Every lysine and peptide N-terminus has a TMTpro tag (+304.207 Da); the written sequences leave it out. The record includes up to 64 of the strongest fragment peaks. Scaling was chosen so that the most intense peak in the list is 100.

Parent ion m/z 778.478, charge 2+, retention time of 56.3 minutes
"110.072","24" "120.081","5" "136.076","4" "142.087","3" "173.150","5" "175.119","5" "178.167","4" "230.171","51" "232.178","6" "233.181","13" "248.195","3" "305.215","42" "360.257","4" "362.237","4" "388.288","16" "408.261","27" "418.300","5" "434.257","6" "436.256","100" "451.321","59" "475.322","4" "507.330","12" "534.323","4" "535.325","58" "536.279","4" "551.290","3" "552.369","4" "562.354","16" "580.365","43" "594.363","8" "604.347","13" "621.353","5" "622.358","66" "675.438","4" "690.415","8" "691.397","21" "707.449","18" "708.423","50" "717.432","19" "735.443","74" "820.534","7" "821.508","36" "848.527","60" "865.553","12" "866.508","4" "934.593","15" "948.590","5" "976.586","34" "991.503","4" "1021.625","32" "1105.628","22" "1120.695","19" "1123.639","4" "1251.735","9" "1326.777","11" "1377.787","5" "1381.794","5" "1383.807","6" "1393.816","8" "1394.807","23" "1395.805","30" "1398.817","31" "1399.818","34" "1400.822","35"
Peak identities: 451.321 y1 +K | 580.365 y2 +E | 708.423 y3 +Q | 821.508 y4 +L | 934.593 y5 +L | 1021.625 y6 +S | 1120.695 y7 +V | 436.256 b1 +M | 535.325 b2 +V | 622.358 b3 +S | 735.443 b4 +L | 848.527 b5 +L | 976.586 b6 +Q | 1105.628 b7 +E | 562.354 y2-H2O | 690.415 y3-H2O | 691.397 y3-NH3 | 604.347 b3-H2O | 717.432 b4-H2O | 408.261 a1 | 507.330 a2 | 594.363 a3 | 707.449 a4 | 820.534 a5 | 948.590 a6 | 305.215 intact tag
Ranking: {"MVSLLQEK": "99%"}
PTMs: only the fixed ones
Formula: C57[13C]14H124N12[15N]4O19S
Bond coverage: 7 of 7
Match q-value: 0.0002
Neutral mass: 1554.941 Da
Stretches of unproven order: none

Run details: The sample material stems from Mus musculus. Sample details: material: heart tissue; fraction: 31. Digestion protease: trypsin. Spectra from Q Exactive HF, fragmentation method HCD.